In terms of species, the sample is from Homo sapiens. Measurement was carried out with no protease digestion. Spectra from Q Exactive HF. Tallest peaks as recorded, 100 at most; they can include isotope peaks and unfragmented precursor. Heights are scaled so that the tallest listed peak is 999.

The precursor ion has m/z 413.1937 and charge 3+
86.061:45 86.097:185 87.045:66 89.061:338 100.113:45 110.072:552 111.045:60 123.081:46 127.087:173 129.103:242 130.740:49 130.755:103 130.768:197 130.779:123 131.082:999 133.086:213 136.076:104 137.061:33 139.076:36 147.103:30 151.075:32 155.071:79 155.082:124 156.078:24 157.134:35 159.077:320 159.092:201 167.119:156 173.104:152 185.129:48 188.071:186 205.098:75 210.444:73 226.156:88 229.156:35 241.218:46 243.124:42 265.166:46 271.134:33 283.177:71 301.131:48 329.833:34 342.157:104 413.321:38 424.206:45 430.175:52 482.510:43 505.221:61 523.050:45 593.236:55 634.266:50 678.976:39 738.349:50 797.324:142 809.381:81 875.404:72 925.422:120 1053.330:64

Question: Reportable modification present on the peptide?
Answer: Nope.

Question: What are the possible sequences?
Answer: SAGPKYEYHW - 99%

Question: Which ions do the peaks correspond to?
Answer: 205.098: y1 | 342.157: y2 | 505.221: y3 | 634.266: y4 | 797.324: y5 | 925.422: y6 | 159.077: b2 | 131.082: a2 | 127.087: int. GP-CO | 155.082: int. GP | 226.156: int. PK | 283.177: int. GPK | 301.131: int. YH | 430.175: int. EYH | 593.236: int. YEYH | 110.072: Imm-H | 136.076: Imm-Y | 159.092: Imm-W